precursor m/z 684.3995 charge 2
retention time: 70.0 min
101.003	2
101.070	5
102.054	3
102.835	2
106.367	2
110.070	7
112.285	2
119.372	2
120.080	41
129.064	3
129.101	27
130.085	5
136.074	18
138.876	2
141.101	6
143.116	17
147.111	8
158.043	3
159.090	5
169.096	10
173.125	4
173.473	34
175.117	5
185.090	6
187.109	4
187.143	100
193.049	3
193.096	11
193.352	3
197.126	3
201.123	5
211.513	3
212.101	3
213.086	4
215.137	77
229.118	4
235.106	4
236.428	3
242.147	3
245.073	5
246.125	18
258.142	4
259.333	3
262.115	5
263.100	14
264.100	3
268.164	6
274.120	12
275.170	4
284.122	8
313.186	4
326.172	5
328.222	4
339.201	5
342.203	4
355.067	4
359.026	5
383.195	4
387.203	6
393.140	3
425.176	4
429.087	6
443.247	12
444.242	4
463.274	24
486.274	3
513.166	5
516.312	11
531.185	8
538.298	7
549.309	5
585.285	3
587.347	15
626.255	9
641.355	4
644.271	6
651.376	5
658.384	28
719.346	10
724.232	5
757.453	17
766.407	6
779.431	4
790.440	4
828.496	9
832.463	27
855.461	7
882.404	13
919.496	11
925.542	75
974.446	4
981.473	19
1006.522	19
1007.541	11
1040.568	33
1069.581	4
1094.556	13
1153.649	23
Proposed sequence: TLIDPAVAAGALQK
Assignment confidence: high
Modified residues: none; Molecular formula: C61H106N16O19; Monoisotopic mass: 1366.7820 Da; Mass error: +1.8 ppm; Intensity explained: 53%; Bond coverage: 10 of 13; Measured neutral mass: 1366.784 Da
Peak identities: 187.143 a(2), 215.137 b(2), 925.542 y(10), 1040.568 y(11), 658.384 y(7), 129.101 y(1)-H2O, 463.274 y(10)++, 1153.649 y(12), 757.453 y(8), 587.347 y(6), 443.247 b(4), 516.312 y(5), 169.096 int(PA), 828.496 y(9), 147.111 y(1), 284.122 int(DPA), 268.164 int(PAV), 141.101 int(PA-CO), 185.090 int(DP-CO), 101.070 immonium Q, 326.172 int(IDP), 130.085 y(1)-NH3, 339.201 int(PAVA), 201.123 int(ID-CO), 328.222 b(3), 229.118 int(ID), 313.186 int(ALQ), 258.142 y(2)-NH3, 342.203 int(LID), 213.086 int(DP), 275.170 y(2), 641.355 y(7)-NH3, 242.147 int(LQ), 197.126 b(2)-H2O, 129.064 int(AG)

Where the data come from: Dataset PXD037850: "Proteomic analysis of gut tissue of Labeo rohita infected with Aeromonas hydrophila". The specimen is from Labeo rohita. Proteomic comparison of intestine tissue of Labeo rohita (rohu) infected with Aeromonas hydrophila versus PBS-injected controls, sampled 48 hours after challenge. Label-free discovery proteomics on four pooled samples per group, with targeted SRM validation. Recorded for this sample: material: intestine tissue; treatment: vehicle (PBS injection); time: 48 hours post infection. The proteins underwent trypsin digestion. Mass spectrometer Orbitrap Fusion, fragmentation HCD.